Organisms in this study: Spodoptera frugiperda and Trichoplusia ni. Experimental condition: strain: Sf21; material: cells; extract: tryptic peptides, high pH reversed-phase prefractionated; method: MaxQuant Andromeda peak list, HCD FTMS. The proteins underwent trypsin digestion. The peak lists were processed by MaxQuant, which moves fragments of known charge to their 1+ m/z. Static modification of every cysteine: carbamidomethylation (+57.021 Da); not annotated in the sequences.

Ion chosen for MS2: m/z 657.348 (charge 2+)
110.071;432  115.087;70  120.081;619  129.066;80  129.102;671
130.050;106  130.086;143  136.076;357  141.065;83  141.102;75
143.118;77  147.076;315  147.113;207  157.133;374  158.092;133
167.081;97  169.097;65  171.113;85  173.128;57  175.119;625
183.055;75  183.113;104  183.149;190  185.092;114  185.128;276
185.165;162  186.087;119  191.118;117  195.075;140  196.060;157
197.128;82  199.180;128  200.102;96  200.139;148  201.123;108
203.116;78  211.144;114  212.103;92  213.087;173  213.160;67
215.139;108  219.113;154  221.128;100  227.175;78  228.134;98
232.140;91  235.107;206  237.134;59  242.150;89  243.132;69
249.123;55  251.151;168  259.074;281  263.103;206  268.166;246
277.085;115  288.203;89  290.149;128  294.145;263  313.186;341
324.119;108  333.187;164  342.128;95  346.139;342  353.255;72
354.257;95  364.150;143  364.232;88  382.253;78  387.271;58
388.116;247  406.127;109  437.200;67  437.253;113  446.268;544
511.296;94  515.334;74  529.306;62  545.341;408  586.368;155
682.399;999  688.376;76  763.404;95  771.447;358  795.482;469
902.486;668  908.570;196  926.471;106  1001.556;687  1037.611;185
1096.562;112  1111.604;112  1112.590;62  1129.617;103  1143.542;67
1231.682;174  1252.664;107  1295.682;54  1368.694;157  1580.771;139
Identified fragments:
110.071: imm H
158.092: y1-NH3+
175.119: y1+
213.087: b2-CH4SO+
232.140: y2+
259.074: b2-H2O+
277.085: b2+
333.187: y3+
342.128: b3-CH4SO+
364.232: int(LLH)
388.116: b3-H2O+
406.127: b3+
446.268: y4+
545.341: y5+
682.399: y6+
795.482: y7+
908.570: y8+
1037.611: y9+
Rank 1: EM[Oxidation]ELLHVLTGR
How sure: 99%
Competing matches: none
Modifications: oxidation on M2; Chemical formula: C56H96N16O18S; Theoretical neutral mass: 1312.6809 Da